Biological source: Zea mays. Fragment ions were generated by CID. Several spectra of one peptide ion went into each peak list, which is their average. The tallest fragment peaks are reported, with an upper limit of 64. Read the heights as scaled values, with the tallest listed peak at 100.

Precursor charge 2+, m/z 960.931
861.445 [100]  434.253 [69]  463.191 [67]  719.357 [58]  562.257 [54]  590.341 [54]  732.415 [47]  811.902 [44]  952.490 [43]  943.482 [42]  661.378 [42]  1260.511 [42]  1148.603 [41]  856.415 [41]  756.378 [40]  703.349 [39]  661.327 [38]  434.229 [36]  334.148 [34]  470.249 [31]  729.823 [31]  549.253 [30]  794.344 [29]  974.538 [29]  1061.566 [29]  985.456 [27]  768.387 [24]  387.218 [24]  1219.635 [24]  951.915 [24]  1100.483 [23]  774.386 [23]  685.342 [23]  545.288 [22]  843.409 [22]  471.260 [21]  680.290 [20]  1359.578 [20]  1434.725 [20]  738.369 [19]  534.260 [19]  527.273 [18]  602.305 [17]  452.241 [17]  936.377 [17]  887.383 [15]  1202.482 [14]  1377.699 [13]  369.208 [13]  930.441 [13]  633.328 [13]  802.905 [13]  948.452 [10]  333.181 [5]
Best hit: FWEVVC[Carbamidomethyl]DEHGIDTTGR
P(correct): 99%
PTMs: carbamidomethylation on C6 | Chemical formula: C83H121N23O28S | Calculated mass: 1919.8472 Da | Share of listed intensity explained: 40%
Annotated peaks: 463.191 = b3; 719.357 = y7; 562.257 = b4; 1260.511 = y11; 856.415 = y8; 661.327 = b5; 434.229 = y4; 334.148 = b2; 729.823 = y13^2; 549.253 = y5; 794.344 = y14^2; 985.456 = y9; 951.915 = precursor-H2O^2; 1100.483 = y10; 680.290 = y12^2; 1359.578 = y12; 534.260 = a4; 936.377 = b7; 887.383 = y15^2; 1202.482 = b9; 633.328 = a5; 333.181 = y3